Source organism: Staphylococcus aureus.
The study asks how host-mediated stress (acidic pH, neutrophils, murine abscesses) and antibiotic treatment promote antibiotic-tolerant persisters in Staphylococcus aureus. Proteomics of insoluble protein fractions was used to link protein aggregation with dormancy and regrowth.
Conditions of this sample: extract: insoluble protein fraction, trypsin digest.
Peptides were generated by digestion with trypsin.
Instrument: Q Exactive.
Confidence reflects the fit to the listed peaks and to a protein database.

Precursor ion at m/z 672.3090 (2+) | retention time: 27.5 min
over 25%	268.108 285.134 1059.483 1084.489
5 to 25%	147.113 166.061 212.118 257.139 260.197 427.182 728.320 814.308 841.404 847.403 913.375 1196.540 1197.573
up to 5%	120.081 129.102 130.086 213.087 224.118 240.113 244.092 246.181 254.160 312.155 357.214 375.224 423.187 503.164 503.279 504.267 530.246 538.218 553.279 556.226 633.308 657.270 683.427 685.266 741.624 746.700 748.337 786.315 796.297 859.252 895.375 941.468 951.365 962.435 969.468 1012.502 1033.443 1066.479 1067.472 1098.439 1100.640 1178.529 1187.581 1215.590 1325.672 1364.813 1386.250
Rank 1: FHPDVDEEEVK
How sure: 0.99
Modifications: none; Formula: C59H86N14O22; Mass error: -0.5 ppm; Matched intensity: 60%; Bonds covered: 10 of 10; Source protein: NAD-specific glutamate dehydrogenase (gluD, Q99VD0); Taxon: Staphylococcus aureus
Peak annotations: 120.081 = immonium F; 129.102 = y1-H2O; 130.086 = y1-NH3; 147.113 = y1; 213.087 = internal-PD; 246.181 = y2; 257.139 = a2; 285.134 = b2; 312.155 = internal-PDV; 357.214 = y3-H2O; 375.224 = y3; 427.182 = internal-PDVD; 503.164 = internal-DEEE; 504.267 = y4; 530.246 = y9^2+; 556.226 = internal-PDVDE; 633.308 = y5; 685.266 = internal-PDVDEE; 748.337 = y6; 847.403 = y7; 962.435 = y8; 1059.483 = y9; 1098.439 = b9; 1178.529 = y10-H2O; 1196.540 = y10